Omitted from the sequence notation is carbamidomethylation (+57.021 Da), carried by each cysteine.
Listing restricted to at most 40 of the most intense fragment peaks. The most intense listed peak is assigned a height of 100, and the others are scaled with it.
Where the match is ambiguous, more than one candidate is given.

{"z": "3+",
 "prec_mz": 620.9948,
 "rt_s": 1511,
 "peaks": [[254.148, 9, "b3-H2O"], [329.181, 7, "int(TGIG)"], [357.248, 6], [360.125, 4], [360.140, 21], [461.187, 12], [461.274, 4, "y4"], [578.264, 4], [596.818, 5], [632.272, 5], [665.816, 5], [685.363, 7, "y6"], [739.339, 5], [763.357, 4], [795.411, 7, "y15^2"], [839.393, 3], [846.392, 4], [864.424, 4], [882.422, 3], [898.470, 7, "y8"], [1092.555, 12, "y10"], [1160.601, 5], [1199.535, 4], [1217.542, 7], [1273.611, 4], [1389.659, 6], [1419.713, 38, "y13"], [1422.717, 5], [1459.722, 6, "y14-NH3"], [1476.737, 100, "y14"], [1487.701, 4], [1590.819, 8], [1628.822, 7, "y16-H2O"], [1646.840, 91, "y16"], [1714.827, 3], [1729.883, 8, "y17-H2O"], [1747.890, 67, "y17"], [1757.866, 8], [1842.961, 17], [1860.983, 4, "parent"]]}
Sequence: LTGIGPMVGHNVSHSNIK
Estimated confidence: confident
Mods: none; Molecular formula: C80H133N25O24S; Calculated mass: 1859.9676 Da; Mass error: -2.7 ppm; Intensity explained: 71%; Bond coverage: 9 of 17; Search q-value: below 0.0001; Neutral mass: 1859.963 Da; Peptide ends: one end was not made by the enzyme; Order not fixed by the main ion series: P6-V8, G9-H10, N11-V12, S13-H14, S15-K18

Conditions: The sample under study is from Caulobacter vibrioides NA1000. Sample details: strain: NA1000; medium: PYE. Proteolysis: trypsin. Analysis was carried out on timsTOF Pro.